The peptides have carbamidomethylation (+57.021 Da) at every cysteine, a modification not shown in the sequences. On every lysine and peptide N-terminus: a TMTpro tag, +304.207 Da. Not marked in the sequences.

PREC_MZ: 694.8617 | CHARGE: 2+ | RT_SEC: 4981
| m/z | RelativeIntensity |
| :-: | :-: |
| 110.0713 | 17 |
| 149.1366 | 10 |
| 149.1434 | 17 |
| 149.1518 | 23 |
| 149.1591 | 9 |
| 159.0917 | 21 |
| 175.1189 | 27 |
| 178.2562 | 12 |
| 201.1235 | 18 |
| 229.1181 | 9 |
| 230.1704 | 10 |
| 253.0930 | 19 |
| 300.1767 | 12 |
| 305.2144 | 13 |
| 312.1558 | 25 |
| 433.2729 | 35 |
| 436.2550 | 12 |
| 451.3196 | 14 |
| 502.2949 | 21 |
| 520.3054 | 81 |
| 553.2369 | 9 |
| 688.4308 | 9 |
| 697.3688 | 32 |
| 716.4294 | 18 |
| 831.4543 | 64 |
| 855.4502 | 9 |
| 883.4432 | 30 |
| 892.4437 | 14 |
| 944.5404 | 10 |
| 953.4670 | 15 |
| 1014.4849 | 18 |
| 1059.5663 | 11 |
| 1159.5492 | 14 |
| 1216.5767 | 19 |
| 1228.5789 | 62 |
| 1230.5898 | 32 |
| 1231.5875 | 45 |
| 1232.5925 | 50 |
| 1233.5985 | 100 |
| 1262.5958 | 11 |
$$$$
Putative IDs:
* MFNWMVTR (high)
PTMs: only the fixed ones
Monoisotopic mass: 1387.7065 Da
Error: +1.7 ppm
Matched intensity: 18%
Bonds covered: 5 of 7
Observed mass: 1387.709 Da
Residues the ladder does not order: F2-N3, V6-T7
Explained peaks: b3+ at 697.3688, b4+ at 883.4432, y1+ at 175.1189, Imm-W at 159.0917, b5+ at 1014.4849, y7+ at 953.4670, tag ion at 305.2144, b1+ at 436.2550, a4+ at 855.4502

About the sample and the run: organism=Mus musculus. Experimental condition: material: heart. Proteins were cut into peptides with trypsin. The measurements used Orbitrap Fusion Lumos as the mass spectrometer and HCD for fragmentation.